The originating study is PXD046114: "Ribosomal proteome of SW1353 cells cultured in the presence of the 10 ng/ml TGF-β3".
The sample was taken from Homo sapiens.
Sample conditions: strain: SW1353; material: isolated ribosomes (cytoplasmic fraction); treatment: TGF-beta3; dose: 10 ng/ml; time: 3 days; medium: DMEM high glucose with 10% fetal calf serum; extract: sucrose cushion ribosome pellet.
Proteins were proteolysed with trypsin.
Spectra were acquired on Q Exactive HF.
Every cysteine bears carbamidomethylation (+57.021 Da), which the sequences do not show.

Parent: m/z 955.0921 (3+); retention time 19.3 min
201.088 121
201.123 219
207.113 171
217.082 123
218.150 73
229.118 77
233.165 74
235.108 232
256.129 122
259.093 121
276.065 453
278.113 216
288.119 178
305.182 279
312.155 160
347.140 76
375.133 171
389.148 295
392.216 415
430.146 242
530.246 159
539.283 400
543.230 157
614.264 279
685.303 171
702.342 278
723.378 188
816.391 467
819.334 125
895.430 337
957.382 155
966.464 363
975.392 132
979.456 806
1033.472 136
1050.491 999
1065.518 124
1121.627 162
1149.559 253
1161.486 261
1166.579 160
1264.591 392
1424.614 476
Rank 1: LSEAESSDSSVSFICDVAYNYFSSAK
Certainty: 0.99
Theoretical neutral mass: 2862.2542 Da | Precursor error: +0.1 ppm | Explained intensity: 74% | Backbone bonds with an ion: 14 of 25 | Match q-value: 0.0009 | Source protein: E3 ubiquitin-protein ligase listerin (LTN1, O94822) | Taxon: Homo sapiens
Peak assignments:
mz,ion
201.088,internal EA
201.123,b_2
207.113,internal SF-28
217.082,internal SE
218.150,y_2
235.108,internal SF
276.065,internal CD
278.113,internal YN
288.119,internal SEA
305.182,y_3
312.155,b_3-18
375.133,internal CDV
389.148,internal ICD
392.216,y_4
530.246,b_5
539.283,y_5
702.342,y_6
816.391,y_7
819.334,b_8
975.392,b_10-18
979.456,y_8
1033.472,y_9-17
1050.491,y_9
1149.559,y_10
1161.486,b_12-18
1264.591,y_11
1424.614,y_12